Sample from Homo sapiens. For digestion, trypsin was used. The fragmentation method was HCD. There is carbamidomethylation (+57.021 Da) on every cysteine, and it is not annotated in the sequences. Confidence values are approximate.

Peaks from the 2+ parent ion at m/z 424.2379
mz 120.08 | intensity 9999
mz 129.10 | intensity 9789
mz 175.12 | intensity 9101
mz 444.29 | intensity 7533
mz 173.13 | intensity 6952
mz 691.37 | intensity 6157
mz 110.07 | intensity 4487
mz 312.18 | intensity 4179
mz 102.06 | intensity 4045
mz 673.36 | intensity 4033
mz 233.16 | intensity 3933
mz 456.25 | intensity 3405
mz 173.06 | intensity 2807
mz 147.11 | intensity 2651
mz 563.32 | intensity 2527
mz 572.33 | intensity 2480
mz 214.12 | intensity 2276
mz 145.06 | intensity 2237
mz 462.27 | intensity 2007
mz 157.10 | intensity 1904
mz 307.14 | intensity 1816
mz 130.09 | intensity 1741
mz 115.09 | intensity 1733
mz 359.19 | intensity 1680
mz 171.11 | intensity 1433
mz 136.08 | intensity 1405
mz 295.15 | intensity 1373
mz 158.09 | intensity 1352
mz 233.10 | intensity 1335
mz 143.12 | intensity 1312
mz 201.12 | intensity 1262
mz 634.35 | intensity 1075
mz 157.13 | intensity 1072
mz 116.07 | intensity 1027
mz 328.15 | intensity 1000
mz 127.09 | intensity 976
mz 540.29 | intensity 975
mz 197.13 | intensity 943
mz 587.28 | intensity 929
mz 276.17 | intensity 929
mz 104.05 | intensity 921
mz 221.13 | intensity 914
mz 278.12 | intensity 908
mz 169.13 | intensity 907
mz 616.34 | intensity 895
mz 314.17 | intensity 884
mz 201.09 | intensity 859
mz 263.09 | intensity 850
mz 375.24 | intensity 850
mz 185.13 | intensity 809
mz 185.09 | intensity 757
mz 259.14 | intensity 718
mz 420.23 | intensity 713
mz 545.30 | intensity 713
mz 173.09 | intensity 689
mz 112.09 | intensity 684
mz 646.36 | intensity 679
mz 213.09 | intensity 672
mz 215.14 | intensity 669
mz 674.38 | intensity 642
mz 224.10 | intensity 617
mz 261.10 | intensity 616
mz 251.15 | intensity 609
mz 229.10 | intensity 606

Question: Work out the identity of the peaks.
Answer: 112.09 imm R-NH3, 129.10 a1+, 157.10 b1+, 158.09 y1-NH3+, 175.12 y1+, 214.12 b2+, 259.14 y2-NH3+, 276.17 y2+, 359.19 int(ATSV), 375.24 y3+, 462.27 y4+, 545.30 y5-H2O+, 563.32 y5+, 616.34 y6-H2O+, 634.35 y6+, 691.37 y7+

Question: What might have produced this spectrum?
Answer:
  [+43.0058]-LGATSVTR	confident

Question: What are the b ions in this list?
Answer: b1 and b2.

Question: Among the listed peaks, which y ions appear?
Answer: y1, y2, y3, y4, y5, y6 and y7.